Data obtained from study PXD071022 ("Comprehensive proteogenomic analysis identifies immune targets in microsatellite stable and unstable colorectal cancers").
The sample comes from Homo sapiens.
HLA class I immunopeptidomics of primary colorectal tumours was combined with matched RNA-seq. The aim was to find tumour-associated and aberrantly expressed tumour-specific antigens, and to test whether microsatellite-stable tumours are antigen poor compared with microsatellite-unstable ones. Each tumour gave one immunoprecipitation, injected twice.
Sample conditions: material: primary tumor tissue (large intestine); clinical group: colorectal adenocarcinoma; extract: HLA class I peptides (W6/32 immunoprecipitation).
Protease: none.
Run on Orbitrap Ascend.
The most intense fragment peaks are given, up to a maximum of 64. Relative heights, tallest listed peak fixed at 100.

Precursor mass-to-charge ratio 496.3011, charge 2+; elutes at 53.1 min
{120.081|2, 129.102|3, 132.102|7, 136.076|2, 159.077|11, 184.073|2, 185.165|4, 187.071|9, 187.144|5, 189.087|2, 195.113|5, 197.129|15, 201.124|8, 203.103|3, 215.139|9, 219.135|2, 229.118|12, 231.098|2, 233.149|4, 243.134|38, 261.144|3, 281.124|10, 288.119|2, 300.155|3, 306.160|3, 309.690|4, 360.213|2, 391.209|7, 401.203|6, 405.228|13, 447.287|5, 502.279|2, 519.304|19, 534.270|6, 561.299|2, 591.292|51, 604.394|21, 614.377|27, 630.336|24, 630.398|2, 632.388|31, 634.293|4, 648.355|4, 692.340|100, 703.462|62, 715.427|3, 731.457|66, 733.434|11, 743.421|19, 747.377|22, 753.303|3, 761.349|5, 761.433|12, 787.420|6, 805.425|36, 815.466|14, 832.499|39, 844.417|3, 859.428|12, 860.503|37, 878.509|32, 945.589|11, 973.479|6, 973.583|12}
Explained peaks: 132.102 y1, 261.144 y2, 360.213 y3, 391.209 b3, 519.304 b4, 632.388 b5, 731.457 b6, 860.503 b7, 243.134 y2-H2O, 502.279 b4-NH3, 614.377 b5-H2O, 604.394 a5, 703.462 a6, 832.499 a7, 136.076 imm Y
Match: RYAKIVEI - probable; or ARYKLVEL - unlikely
PTMs: none | Molecular formula: C46H78N12O12 | Mass error: +1.4 ppm | Intensity explained: 40% | Bond coverage: 5 of 7 | Protein match: Sodium/potassium-transporting ATPase subunit alpha-1 (ATP1A1, P05023) | Location: 473-480 | Protein's organism: Homo sapiens | Order not fixed by the main ion series: R1-A3
Probably co-isolated: GEITGEVRM [z=2] - 187.071 b2, 300.155 b3, 306.160 y2, 401.203 b4, 405.228 y3, 534.270 y4, 591.292 y5, 692.340 y6, 805.425 y7